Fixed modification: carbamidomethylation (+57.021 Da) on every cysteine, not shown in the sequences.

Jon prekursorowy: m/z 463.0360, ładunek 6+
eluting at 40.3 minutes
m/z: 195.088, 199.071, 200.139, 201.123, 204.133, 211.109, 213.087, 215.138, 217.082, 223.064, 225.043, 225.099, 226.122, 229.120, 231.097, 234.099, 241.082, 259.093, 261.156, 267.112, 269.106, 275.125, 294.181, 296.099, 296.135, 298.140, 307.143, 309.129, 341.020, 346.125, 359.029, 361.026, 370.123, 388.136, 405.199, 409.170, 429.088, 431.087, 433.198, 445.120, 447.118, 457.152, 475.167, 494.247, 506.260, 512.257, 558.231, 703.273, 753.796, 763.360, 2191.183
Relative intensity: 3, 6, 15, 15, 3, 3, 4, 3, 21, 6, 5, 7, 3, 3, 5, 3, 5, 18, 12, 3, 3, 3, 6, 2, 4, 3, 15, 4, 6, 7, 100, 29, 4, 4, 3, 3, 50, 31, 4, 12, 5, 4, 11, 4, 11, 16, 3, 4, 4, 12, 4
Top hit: EVSEEEILASHHGGGTGCCGGHGGHGGK
Probability: 0.60
Could also be: none
Precursor neutral mass: 2772.172 Da
Fragment assignments:
204.133	y2
261.156	y3
512.257	y6
763.360	y9
229.120	b2
703.273	b6
211.109	b2-H2O
298.140	b3-H2O
201.123	a2

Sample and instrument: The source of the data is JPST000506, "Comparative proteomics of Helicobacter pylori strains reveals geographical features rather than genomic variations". The sample: organism: Helicobacter pylori. The proteins were cleaved with trypsin.